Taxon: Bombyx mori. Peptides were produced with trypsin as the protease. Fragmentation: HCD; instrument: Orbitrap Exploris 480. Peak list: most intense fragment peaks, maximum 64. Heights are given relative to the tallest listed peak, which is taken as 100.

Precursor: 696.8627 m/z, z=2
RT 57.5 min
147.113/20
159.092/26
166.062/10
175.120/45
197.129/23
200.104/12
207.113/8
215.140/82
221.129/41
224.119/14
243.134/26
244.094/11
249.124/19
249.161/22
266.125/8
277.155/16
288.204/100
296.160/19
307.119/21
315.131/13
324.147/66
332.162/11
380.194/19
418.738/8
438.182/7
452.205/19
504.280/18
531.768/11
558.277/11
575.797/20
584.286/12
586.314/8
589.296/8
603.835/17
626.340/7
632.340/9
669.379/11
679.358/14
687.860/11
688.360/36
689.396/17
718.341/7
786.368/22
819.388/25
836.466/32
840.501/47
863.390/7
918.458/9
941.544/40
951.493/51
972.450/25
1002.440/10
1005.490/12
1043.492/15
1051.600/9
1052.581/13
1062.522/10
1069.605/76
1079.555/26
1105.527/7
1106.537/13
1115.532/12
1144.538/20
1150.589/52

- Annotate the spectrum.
  175.12 y(1)
200.10 internal AQ
215.14 a(2)
243.13 b(2)
244.09 internal QD
288.20 y(2)
296.16 b(3)-H2O
315.13 internal AQD
418.74 y(6)(2+)
504.28 y(4)
531.77 y(8)-NH3(2+)
575.80 y(9)(2+)
632.34 y(10)(2+)
687.86 parent-H2O(2+)
689.40 y(5)
836.47 y(6)
951.49 y(7)
1062.52 y(8)-NH3
1079.56 y(8)
1105.53 b(9)
1150.59 y(9)

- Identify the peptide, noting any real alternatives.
  #1 EIAQDFK[Carbamidomethyl]TDLR, 90%